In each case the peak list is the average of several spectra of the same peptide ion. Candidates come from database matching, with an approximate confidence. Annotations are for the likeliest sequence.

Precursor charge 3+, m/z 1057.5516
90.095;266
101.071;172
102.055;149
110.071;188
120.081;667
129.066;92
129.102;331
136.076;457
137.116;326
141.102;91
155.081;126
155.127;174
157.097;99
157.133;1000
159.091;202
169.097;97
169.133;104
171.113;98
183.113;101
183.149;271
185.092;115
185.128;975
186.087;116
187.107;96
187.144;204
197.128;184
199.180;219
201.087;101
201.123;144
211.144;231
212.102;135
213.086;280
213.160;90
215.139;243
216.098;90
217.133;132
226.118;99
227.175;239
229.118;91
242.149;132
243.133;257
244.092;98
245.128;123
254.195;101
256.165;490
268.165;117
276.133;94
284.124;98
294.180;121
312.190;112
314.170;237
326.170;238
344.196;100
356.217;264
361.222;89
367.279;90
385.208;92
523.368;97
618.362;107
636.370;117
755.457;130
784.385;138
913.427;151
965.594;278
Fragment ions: b3 +(prop)-AIA = 312.190, y1-H2O = 185.128, b3-H2O = 294.180, a2 = 213.160, imm Q = 101.071, imm E = 102.055, imm F = 120.081
Candidate sequences:
* (prop)-AIALEPDLIMFDEPFVGQDPITMGVLVK(prop) (about even, 60%)

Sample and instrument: The specimen is from Escherichia coli. Peptide fragmentation: HCD.